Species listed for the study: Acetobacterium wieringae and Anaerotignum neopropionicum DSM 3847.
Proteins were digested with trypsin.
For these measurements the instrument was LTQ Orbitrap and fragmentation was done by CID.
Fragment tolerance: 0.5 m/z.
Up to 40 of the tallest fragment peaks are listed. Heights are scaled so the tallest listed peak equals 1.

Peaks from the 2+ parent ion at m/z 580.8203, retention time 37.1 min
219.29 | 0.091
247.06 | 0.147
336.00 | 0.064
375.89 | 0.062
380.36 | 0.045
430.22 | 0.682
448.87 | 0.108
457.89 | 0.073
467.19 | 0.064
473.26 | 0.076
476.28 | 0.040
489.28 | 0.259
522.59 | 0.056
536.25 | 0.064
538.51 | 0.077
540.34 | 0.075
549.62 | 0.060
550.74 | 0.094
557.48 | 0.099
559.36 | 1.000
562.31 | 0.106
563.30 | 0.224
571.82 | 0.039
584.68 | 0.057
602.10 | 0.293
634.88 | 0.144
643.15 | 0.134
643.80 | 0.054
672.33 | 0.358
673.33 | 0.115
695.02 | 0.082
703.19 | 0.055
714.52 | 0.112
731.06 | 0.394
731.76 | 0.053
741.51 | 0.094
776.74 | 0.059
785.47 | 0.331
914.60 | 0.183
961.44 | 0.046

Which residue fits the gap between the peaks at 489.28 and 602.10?
The spacing comes out at 112.82. That corresponds to leucine or isoleucine (L/I), residue mass 113.08.

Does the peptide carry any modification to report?
No reportable modification.

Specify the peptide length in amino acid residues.
Residue count: 10.

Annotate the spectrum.
- a2, 219.29
- b2, 247.06
- y4, 430.22
- y8-H2O^2, 448.87
- y8^2, 457.89
- b4, 489.28
- y5, 559.36
- precursor-H2O^2, 571.82
- b5, 602.10
- y6, 672.33
- y6 isotope, 673.33
- y7, 785.47
- y8, 914.60

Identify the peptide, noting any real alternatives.
1. VFELLEPSAR [near certain]

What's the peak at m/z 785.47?
At m/z 785.47 the ion is y7, which denotes the last 7 residues (LLEPSAR), charge 1+.

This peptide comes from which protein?
nicotinate-nucleotide diphosphorylase (carboxylating) (nadC, A0ABY6HGB4, Acetobacterium wieringae), residues 59 to 68 (other genes whose proteins hold it: 1).